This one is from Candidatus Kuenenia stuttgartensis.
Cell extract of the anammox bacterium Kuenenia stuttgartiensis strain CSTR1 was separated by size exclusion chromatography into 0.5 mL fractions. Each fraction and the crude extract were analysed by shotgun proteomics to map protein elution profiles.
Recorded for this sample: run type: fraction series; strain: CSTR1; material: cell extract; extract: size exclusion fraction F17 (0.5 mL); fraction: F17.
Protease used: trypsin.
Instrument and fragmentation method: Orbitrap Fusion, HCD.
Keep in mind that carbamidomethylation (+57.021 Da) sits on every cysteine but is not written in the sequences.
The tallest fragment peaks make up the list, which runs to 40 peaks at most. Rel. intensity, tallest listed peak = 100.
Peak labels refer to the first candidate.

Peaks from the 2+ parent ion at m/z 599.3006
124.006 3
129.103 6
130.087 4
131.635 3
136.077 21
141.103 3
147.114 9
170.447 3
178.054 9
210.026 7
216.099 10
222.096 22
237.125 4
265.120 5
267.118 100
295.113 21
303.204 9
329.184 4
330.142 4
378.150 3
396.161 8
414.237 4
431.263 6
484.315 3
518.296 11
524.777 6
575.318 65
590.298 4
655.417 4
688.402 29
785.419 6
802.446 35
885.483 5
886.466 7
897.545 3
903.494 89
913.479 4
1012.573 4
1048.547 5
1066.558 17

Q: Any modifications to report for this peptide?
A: No, none.

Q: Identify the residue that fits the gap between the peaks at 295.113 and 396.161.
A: Peak-to-peak difference 101.048; matches threonine (T), residue mass 101.048.

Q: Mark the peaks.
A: 267.118 = a_2 | 903.494 = y_9 | 575.318 = y_6 | 802.446 = y_8 | 688.402 = y_7 | 295.113 = b_2 | 136.077 = imm Y | 1066.558 = y_10 | 518.296 = y_5 | 216.099 = internal-TN | 147.114 = y_1 | 303.204 = y_3 | 396.161 = b_3 | 886.466 = y_9-NH3 | 785.419 = y_8-NH3 | 129.103 = y_1-H2O | 524.777 = y_10-H2O 2+ | 431.263 = y_4 | 1048.547 = y_10-H2O | 265.120 = internal-YT | 885.483 = y_9-H2O | 130.087 = y_1-NH3 | 590.298 = prec-H2O 2+ | 414.237 = y_4-NH3 | 329.184 = internal-TNL | 330.142 = internal-GSQG | 237.125 = internal-YT-CO | 378.150 = b_3-H2O

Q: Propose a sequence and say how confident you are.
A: MYTNLGSQGVK
Confidence in the match: secure, 99%